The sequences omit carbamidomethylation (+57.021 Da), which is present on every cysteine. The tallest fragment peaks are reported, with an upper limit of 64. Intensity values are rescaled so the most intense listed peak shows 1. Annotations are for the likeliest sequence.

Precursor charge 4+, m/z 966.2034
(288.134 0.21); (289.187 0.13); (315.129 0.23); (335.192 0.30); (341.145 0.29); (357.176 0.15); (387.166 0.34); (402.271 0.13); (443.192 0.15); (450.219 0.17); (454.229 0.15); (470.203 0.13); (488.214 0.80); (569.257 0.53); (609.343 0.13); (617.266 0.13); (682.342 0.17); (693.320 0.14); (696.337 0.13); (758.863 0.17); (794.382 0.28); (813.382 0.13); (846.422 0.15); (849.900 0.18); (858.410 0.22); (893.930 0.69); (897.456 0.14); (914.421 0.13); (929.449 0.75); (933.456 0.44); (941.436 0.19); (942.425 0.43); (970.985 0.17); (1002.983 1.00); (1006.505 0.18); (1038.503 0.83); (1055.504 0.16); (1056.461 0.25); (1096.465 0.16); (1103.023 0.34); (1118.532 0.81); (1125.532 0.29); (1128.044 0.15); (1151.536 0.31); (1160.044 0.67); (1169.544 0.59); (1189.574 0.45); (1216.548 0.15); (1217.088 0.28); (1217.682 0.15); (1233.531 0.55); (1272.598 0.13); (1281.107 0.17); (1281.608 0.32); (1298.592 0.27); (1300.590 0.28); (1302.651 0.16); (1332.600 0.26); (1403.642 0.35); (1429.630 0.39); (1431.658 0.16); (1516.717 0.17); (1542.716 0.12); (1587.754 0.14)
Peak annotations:
y3 335.192
y4 450.219
y6 693.320
y9 1096.465
y10 1233.531
y10++ 617.266
y11 1332.600
y12 1403.642
y13 1516.717
y13++ 758.863
y14 1587.754
y14++ 794.382
y15++ 858.410
y16++ 893.930
y17++ 929.449
y18++ 1002.983
y19++ 1038.503
y20++ 1103.023
y21++ 1160.044
y23++ 1281.107
b3 387.166
b4 488.214
b8 941.436
b9 1056.461
b10 1169.544
b11 1300.590
b12 1429.630
b13 1542.716
y15-NH3++ 849.900
y17-CH4SO++ 897.456
y18-CH4SO++ 970.985
y19-CH4SO++ 1006.505
y21-CH4SO++ 1128.044
y23-NH3++ 1272.598
b4-H2O 470.203
b10-H2O 1151.536
internal WT 288.134
internal NEA 315.129
internal PQD 341.145
internal QDL 357.176
internal PQDL 454.229
internal PQDLD 569.257
internal PQDLDL 682.342
y23++ 13C 1281.608
Candidate: AEWTPQDLDLMEINEAFAAQALAVHQQM[Oxidation]GWDTSK via the M+1 peak
Est. probability: 0.90
Calculated mass: 3859.7822 Da | Explained intensity: 74% | Cleavages seen: 23 of 33 | Measured neutral mass: 3860.784 Da (M+1 peak)

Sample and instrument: The sample material stems from Cupriavidus necator H16. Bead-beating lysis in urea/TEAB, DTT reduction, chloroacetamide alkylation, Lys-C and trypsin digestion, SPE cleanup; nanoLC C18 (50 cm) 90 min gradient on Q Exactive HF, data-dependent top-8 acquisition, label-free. Sample details: strain: H16 (DSM 428); genome: GCA_000009285.2; material: whole cells; setting: chemostat steady state; medium: minimal medium, ammonium limitation (fructose carbon source); dilution rate: 0.20 per hour. Digested with trypsin. The fragmentation method was HCD, and the measurements were made on Q Exactive HF.